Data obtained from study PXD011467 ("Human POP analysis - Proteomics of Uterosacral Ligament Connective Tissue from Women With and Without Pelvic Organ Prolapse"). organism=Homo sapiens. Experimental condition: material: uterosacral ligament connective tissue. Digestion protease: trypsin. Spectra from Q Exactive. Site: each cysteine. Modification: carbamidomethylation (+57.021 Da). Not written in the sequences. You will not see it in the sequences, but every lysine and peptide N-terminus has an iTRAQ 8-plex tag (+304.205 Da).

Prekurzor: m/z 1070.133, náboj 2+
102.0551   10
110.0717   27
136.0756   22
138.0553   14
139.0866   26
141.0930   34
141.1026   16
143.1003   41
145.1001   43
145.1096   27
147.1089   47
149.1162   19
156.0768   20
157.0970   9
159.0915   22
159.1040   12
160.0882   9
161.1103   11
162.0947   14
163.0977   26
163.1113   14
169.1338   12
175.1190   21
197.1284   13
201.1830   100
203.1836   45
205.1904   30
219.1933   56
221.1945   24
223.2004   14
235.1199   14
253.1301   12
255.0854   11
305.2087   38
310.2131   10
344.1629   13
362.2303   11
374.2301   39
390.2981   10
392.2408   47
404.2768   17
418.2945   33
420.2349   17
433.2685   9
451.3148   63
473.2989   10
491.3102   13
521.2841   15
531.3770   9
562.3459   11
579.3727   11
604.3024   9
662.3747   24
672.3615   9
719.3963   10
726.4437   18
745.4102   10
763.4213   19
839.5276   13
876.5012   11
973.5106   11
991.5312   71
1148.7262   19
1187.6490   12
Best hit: SVGNTIDPVILFQK, probability 99%
Formula: C84[13C]14H163N23[15N]2O27 | Theoretical neutral mass: 2138.2561 Da | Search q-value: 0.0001 | Source protein: Microtubule-associated protein 1B (MAP1B, P46821) | Position in protein: 401-414 | Taxon: Homo sapiens | Precursor neutral mass: 2138.251 Da | Order taken from the database: G3-N4, P8-V9
Identified fragments:
mz,ion
451.3148,y1
579.3727,y2
726.4437,y3
839.5276,y4
1148.7262,y7
392.2408,b1
491.3102,b2
662.3747,b4
763.4213,b5
876.5012,b6
991.5312,b7
1187.6490,b9
562.3459,y2-NH3
473.2989,b2-H2O
745.4102,b5-H2O
973.5106,b7-H2O
310.2131,internal-PVI
305.2087,cleaved tag